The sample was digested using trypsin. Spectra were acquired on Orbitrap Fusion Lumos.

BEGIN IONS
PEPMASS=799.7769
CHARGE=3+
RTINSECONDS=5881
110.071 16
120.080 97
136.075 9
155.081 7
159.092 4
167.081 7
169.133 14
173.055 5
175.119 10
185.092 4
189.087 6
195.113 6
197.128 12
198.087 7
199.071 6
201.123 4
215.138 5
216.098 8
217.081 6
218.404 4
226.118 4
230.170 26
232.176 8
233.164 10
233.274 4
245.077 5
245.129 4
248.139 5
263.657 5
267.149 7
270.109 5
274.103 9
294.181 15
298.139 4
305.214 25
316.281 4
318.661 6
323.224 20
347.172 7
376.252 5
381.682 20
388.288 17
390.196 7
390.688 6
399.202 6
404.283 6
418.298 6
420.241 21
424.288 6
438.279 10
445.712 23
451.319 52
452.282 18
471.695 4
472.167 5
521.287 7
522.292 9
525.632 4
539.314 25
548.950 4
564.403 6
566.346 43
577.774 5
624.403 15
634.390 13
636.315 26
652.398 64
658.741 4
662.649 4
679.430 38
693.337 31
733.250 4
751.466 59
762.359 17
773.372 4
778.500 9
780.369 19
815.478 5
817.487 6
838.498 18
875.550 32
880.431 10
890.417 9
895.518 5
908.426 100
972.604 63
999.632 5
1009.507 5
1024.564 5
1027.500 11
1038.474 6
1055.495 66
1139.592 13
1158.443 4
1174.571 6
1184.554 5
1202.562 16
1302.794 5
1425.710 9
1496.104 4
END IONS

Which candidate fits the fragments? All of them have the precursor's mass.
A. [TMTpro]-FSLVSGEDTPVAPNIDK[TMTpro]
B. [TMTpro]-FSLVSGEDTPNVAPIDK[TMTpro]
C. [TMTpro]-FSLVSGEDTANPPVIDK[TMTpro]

C, i.e. [TMTpro]-FSLVSGEDTANPPVIDK[TMTpro]. Counting the matched b and y ions gives 11 for A, 11 for B and 16 for C.

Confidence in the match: very strong, 99%
Peaks accounted for:
ion	m/z
y1	451.319
y2	566.346
y3	679.430
y4	778.500
y5	875.550
y5 2+	438.279
y6	972.604
b1	452.282
b2	539.314
b3	652.398
b4	751.466
b5	838.498
b6	895.518
b7	1024.564
b8	1139.592
b11	1425.710
b3-H2O	634.390
a1	424.288
a3	624.403
PV-CO internal	169.133
DT-CO internal	189.087
PP internal	195.113
PV internal	197.128
DT-H2O internal	199.071
SL internal	201.123
DT internal	217.081
ED internal	245.077
SGE internal	274.103
PPV internal	294.181
PPVID internal	522.292
imm. F	120.080
tag ion	305.214